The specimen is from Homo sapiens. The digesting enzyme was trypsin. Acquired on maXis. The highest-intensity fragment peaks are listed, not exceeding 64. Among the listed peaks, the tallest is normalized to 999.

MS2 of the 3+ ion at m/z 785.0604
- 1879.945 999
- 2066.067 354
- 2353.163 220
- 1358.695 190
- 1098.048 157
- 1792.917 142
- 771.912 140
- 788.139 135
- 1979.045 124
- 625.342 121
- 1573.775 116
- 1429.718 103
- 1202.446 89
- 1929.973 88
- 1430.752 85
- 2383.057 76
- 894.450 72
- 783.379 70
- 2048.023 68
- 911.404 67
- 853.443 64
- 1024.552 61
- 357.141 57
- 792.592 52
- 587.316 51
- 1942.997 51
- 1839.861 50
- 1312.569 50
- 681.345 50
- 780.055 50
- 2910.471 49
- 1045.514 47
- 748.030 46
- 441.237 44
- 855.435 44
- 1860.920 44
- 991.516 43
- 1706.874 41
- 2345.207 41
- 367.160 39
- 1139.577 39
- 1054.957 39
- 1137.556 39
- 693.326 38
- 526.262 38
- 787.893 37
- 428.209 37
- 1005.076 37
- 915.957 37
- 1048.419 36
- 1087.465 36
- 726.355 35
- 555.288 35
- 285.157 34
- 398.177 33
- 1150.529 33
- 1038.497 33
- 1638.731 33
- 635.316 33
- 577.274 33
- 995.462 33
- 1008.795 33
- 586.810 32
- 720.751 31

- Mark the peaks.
  1879.95 y16; 2066.07 y18; 2353.16 p; 1358.70 y11; 1098.05 y19++; 1792.92 y15; 771.91 y13++; 625.34 y6; 1429.72 y12; 2048.02 y18-H2O; 853.44 y14++; 357.14 b4-H2O; 995.46 b10; 586.81 y10++

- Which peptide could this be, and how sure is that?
  ASQ(deam)SVSSYLAWYQQKPGQAPR, probability 0.95